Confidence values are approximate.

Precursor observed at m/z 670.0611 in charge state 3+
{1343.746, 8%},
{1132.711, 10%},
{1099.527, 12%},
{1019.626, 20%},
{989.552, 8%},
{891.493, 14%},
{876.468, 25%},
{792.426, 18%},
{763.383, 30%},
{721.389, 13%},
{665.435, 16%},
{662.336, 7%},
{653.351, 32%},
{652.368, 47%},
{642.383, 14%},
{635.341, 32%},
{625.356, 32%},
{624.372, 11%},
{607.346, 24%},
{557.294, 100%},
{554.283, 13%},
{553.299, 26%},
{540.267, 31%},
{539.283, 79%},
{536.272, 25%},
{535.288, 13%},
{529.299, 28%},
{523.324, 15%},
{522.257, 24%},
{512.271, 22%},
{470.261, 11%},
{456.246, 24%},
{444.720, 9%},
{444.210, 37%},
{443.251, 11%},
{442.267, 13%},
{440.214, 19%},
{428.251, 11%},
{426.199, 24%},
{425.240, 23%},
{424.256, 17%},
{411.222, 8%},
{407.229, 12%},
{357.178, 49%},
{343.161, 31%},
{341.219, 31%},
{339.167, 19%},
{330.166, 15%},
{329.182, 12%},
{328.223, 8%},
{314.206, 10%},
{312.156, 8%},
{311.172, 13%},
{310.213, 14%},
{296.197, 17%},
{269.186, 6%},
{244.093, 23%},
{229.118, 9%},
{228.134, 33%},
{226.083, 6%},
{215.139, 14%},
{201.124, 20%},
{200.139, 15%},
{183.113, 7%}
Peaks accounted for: 662.336 -> y6, 763.383 -> y7, 876.468 -> y8, 989.552 -> y9, 1343.746 -> y13, 200.139 -> b2, 665.435 -> b7, 1019.626 -> b11, 1132.711 -> b12, 201.124 -> y2-NH3, 329.182 -> y3-H2O, 330.166 -> y3-NH3, 557.294 -> y5-H2O, 183.113 -> b2-NH3, 228.134 -> int(AGV), 296.197 -> int(SLL-H2O), 310.213 -> int(VPL), 314.206 -> int(SLL), 328.223 -> int(LIT)
Assignment: KAGVPLVPGSLLITSVEEAK
Reliability: fairly high, 90%
Could also be: none found
Backbone bonds with an ion: 6 of 19
From protein: Urea amidolyase (DUR1,2, P32528)
Protein positions: 756-775
Organism: Saccharomyces cerevisiae
Precursor neutral mass: 2007.161 Da
Peptide ends: one end was not made by the enzyme
Order taken from the database: K1-A2, G3-V7, P8-L11, S15-K20

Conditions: Sample from Saccharomyces cerevisiae. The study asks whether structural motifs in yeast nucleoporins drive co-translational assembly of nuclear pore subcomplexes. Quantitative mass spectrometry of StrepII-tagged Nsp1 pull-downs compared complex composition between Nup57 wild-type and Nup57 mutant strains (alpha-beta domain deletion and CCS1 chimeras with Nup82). Conditions of this sample: material: affinity pull-down eluate. Digestion was done with trypsin. Measured on Orbitrap Fusion Lumos. Fragments with a clear isotope pattern were recalculated as singly charged ions.